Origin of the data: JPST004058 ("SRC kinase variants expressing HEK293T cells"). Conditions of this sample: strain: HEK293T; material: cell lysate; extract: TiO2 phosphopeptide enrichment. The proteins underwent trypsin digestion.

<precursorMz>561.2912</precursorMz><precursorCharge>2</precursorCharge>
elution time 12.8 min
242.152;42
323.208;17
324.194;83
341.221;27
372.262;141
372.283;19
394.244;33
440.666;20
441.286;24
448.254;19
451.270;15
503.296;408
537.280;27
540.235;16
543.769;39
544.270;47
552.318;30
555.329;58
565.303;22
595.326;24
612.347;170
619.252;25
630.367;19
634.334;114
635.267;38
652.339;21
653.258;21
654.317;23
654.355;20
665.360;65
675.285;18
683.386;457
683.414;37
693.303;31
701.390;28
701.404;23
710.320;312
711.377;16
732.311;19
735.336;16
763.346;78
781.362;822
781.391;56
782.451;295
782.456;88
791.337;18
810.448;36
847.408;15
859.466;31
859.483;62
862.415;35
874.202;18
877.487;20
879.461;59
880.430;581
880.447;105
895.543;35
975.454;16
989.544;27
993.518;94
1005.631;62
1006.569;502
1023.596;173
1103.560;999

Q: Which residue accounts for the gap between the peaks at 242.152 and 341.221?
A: Observed 99.069, residue mass 99.068, matched to valine (V).

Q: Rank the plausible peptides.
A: QLVAGNS(+79.97)PKK
Conf.: 0.99

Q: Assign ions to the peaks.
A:
- b2, 242.152
- b3-H2O, 323.208
- b3-NH3, 324.194
- b3, 341.221
- y3, 372.262
- b4-H2O, 394.244
- y4-H3PO4, 441.286
- b5-H2O, 451.270
- y5-H3PO4, 555.329
- b6-H2O, 565.303
- y6-H3PO4, 612.347
- b7-H3PO4, 652.339
- y7-H3PO4, 683.386
- y6-NH3, 693.303
- y6, 710.320
- b7-H2O, 732.311
- y7-H2O, 763.346
- y7, 781.362
- y8-H3PO4, 782.451
- y8-H2O, 862.415
- b9-H3PO4, 877.487
- y8, 880.430
- y9-H3PO4, 895.543
- b9, 975.454
- y9, 993.518